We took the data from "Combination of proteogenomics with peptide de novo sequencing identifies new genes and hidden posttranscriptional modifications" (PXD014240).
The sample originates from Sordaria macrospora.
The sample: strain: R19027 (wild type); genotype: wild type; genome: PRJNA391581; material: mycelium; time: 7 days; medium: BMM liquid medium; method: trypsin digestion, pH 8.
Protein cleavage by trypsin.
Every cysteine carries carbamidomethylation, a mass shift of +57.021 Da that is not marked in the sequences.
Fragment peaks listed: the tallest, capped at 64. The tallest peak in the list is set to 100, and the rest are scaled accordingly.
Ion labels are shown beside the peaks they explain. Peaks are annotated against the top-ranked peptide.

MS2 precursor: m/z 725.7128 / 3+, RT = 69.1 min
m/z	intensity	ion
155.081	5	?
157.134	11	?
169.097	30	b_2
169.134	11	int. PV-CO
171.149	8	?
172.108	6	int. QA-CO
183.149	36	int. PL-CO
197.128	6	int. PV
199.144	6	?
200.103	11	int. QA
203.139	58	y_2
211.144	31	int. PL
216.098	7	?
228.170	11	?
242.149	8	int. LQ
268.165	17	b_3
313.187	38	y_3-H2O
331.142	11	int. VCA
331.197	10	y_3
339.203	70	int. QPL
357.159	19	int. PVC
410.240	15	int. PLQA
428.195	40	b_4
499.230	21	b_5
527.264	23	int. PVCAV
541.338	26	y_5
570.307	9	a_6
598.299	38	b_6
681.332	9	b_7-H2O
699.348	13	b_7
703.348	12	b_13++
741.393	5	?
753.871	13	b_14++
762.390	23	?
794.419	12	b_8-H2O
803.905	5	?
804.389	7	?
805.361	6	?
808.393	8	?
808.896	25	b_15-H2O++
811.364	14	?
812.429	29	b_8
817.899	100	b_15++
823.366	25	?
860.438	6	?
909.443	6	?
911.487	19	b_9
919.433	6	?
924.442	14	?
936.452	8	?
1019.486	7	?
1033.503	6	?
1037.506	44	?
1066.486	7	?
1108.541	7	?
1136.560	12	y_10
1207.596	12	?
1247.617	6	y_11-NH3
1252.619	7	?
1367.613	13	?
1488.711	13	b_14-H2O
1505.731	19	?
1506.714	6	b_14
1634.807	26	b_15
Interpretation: APVCAVTLVQNHDTQPLQAL 99%
PTMs: only the fixed ones; Chemical formula: C94H155N27O30S; Error: +0.5 ppm; Explained intensity: 73%; Cleavages seen: 14 of 19; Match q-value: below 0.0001; Source protein: Glycosyl hydrolase family 13 catalytic domain-containing protein (SMACR_08188, A0A8S8ZMW5); Organism: Sordaria macrospora; Precursor neutral mass: 2174.117 Da; Order taken from the database: A1-P2, N11-D13, P16-L17, A19-L20